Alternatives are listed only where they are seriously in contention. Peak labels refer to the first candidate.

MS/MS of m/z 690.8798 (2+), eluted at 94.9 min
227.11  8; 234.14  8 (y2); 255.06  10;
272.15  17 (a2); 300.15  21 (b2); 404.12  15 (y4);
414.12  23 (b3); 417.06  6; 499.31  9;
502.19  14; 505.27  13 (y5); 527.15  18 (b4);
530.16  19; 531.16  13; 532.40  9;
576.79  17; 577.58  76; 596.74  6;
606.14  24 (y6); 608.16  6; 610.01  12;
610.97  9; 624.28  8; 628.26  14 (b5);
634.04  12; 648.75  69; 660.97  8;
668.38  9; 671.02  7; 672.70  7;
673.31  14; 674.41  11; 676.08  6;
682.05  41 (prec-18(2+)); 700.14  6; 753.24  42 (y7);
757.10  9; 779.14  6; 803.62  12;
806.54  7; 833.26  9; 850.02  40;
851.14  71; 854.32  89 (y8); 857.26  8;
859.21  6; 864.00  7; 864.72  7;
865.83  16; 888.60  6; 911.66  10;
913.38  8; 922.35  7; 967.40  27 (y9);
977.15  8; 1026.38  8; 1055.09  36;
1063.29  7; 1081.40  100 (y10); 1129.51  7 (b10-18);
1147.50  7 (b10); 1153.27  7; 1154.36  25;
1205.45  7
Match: WLNLTFTTGISK 99%
Explained intensity: 40%
Observed mass: 1379.745 Da

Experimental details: Digest: trypsin. MS instrument: Orbitrap Fusion Lumos | fragmentation: CID. Low-resolution MS/MS; allow 0.5 m/z on fragment masses.